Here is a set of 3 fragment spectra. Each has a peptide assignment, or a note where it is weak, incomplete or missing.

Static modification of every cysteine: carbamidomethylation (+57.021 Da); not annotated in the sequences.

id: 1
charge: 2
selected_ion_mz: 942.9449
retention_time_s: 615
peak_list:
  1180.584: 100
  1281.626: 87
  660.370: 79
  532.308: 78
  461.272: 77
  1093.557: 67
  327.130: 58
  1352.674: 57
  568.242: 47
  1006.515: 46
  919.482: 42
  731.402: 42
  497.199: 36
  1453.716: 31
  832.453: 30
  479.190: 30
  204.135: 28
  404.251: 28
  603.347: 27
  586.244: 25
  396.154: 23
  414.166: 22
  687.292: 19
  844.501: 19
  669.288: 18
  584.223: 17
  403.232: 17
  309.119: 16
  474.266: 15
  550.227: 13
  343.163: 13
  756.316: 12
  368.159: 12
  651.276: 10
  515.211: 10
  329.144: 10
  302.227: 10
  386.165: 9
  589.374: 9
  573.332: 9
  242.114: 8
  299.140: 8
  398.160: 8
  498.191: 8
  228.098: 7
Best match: EGTGSTATSSSSTAGAAGK[+72.0211]GK
Estimated confidence: 0.75
Other contenders: other 0.25
Fragment annotation: y2 (204.14), b4-H2O (327.13), y3 (404.25), b5-H2O (414.17), y4 (461.27), b6-H2O (515.21), y5 (532.31), b7-H2O (586.24), y6 (603.35), y7 (660.37), b8-H2O (687.29), y8 (731.40), y9 (832.45), y10 (919.48), y11 (1006.52), y12 (1093.56), y13 (1180.58), y14 (1281.63), y15 (1352.67), y16 (1453.72)

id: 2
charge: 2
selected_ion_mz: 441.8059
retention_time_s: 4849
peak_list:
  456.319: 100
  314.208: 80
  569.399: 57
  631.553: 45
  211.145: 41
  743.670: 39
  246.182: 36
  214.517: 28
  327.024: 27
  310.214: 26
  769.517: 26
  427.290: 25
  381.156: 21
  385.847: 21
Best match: LK[+72.0211]IPLVK
Estimated confidence: 0.75
Other contenders: other 0.25
Fragment annotation: IP internal (211.15), y2 (246.18), b5-H2O(2+) (310.21), b2 (314.21), b3 (427.29), y4 (456.32), y5 (569.40), y6 (769.52)

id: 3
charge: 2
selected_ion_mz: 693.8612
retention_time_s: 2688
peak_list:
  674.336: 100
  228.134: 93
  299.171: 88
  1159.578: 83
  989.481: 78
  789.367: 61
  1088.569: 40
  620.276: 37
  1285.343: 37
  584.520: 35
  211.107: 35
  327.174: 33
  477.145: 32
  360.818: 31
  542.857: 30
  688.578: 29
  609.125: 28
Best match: VQAVK[+72.0211]DWANQR
Estimated confidence: 0.75
Other contenders: other 0.25
Fragment annotation: b2-NH3 (211.11), b2 (228.13), b3 (299.17), y5 (674.34), y6 (789.37), y7 (989.48), y9 (1159.58)

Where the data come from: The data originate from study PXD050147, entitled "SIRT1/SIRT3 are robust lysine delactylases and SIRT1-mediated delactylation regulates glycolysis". The biological source of the sample is Homo sapiens. The study asks whether the sirtuins SIRT1 and SIRT3 remove lysine lactylation (Kla) and which proteins they target. Proteins from wild-type, SIRT1 knockout and SIRT3 knockout HepG2 cells were digested, and lactylated or acetylated peptides were enriched with pan-specific antibodies and quantified. The protease here was trypsin. Spectra from Q Exactive HF, fragmentation method HCD.